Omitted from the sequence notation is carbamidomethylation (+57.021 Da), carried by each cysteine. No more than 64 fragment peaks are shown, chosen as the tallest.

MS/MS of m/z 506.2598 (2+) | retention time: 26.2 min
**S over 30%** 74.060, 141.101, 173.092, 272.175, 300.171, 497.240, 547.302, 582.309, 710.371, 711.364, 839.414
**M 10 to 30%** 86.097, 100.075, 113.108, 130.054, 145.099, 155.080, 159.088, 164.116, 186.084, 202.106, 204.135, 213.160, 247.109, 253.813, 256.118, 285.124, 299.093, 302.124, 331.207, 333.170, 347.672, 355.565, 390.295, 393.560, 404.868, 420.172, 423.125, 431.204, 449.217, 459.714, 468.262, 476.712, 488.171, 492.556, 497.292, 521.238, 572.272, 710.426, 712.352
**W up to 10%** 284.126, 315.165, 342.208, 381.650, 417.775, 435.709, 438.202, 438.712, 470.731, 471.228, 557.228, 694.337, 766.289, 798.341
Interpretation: ATEYTLEGK, strong, 90%
Molecular formula: C44H70N10O17
Calculated mass: 1010.4920 Da
Error: +12.8 ppm
Share of listed intensity explained: 35%
From protein: ABC transporter substrate-binding protein (oppA, I3R270)
Location: 111-119
Residues the ladder does not order: T5-L6, G8-K9
Matched peaks:
- Imm-T, 74.060
- Imm-L/I, 86.097
- a2, 145.099
- b2-H2O, 155.080
- b2, 173.092
- y2, 204.135
- b3-H2O, 284.126
- y3-H2O, 315.165
- y3, 333.170
- y8(2+), 470.731
- y8(2+) 13C, 471.228
- prec-H2O(2+), 497.240
- y5, 547.302
- y6, 710.371
- y7, 839.414

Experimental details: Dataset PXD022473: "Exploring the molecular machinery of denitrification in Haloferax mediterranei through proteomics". Taxonomy: Haloferax mediterranei ATCC 33500. Sample details: strain: R-4 (ATCC 33500); material: membrane fraction (detergent micelles); genotype: wild type; treatment: anaerobic with 50 mM nitrate (denitrifying); time: 6 days anaerobic incubation; medium: 20% salt water with 0.5% yeast extract; extract: Triton X-100 solubilised membrane proteins; method: reversed-phase peptide LC, positive ESI QTOF, Auto MS/MS. Proteolysis: trypsin. Peptide fragmentation: CID.